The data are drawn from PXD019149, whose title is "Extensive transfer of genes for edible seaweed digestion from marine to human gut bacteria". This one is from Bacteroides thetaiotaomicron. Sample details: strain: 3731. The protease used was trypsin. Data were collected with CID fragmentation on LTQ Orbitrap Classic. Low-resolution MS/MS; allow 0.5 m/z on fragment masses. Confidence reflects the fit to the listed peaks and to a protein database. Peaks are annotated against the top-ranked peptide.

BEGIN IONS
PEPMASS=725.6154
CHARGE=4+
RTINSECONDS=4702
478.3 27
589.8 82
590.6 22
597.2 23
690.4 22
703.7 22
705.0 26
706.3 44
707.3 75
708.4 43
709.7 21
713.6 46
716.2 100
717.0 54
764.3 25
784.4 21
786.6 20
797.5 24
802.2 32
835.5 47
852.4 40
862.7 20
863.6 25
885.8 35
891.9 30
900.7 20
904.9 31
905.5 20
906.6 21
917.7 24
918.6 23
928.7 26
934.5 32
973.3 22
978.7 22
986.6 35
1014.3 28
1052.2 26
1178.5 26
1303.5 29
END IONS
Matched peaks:
m/z 478.3: y4
m/z 589.8: y10^2
m/z 690.4: y6
m/z 797.5: b8
m/z 852.4: b16-18^2
m/z 904.9: y16^2
m/z 928.7: b9
m/z 986.6: y17^2
m/z 1052.2: y18^2
m/z 1178.5: y10
Sequence: IISLADIAMYTDDAEVPLYDVLEAMK (fairly confident, 90%)
Formula: C130H207N27O43S2
Theoretical neutral mass: 2898.4283 Da
Matched intensity: 26%
Neutral mass: 2898.432 Da
Order taken from the database: I1-A8, T11-V16, P17-D20, V21-L22, E23-K26